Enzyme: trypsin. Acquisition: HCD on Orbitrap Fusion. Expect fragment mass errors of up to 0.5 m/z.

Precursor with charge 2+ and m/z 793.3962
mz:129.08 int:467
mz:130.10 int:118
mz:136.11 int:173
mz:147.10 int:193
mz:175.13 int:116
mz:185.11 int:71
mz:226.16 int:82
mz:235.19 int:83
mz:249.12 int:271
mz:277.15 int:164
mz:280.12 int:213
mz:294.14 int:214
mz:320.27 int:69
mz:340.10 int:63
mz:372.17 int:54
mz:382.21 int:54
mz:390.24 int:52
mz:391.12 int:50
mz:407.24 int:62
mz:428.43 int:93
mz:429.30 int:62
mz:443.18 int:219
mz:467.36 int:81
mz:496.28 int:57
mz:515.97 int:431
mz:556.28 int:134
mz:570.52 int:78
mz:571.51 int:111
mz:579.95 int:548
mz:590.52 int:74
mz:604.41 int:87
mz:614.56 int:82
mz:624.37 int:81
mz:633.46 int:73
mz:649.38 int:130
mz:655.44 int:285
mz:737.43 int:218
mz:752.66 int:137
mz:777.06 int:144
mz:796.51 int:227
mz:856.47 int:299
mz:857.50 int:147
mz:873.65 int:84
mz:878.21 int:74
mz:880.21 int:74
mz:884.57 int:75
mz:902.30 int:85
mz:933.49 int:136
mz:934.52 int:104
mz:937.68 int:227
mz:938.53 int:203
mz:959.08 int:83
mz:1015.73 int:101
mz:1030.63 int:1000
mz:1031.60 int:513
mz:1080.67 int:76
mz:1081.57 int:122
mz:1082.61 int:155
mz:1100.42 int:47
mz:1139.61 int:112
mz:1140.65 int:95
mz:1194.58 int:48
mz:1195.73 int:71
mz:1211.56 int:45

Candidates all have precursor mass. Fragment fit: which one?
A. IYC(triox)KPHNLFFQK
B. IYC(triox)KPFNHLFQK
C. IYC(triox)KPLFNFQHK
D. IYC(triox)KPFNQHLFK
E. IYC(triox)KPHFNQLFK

E. Ion types: b and y; matched: 11 for A, 10 for B, 10 for C, 13 for D and 16 for E.

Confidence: 90%
Marked peaks:
129.08  y(1)-H2O
136.11  Imm-Y
147.10  y(1)
249.12  a(2)
277.15  b(2)
294.14  y(2)
390.24  y(3)-NH3
407.24  y(3)
467.36  y(7) 2+
515.97  y(8) 2+
556.28  b(4)
579.95  y(9) 2+
649.38  y(5)
655.44  y(10) 2+
796.51  y(6)
933.49  y(7)
934.52  y(7) isotope
1030.63  y(8)
1031.60  y(8) isotope